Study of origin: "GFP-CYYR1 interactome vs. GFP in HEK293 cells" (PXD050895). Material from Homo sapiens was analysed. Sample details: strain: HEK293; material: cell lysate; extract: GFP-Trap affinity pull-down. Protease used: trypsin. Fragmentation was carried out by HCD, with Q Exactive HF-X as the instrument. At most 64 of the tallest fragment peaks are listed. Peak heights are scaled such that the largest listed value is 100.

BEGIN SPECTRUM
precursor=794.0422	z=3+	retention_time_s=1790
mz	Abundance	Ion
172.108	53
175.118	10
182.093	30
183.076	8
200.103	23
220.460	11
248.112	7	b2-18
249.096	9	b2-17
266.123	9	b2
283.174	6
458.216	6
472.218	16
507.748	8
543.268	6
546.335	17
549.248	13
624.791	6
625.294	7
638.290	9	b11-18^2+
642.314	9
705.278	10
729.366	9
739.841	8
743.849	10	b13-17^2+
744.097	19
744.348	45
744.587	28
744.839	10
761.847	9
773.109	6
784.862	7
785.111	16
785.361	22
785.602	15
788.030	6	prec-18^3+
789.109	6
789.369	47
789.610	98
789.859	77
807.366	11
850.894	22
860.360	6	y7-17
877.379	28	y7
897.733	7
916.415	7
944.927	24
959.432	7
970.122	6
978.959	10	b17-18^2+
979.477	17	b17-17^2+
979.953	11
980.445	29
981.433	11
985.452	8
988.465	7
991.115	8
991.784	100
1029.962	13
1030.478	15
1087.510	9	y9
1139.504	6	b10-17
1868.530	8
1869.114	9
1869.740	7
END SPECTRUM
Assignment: QHHHFQNGIGHPLPPYNHYS (low, 60%)
Neutral mass: 2379.105 Da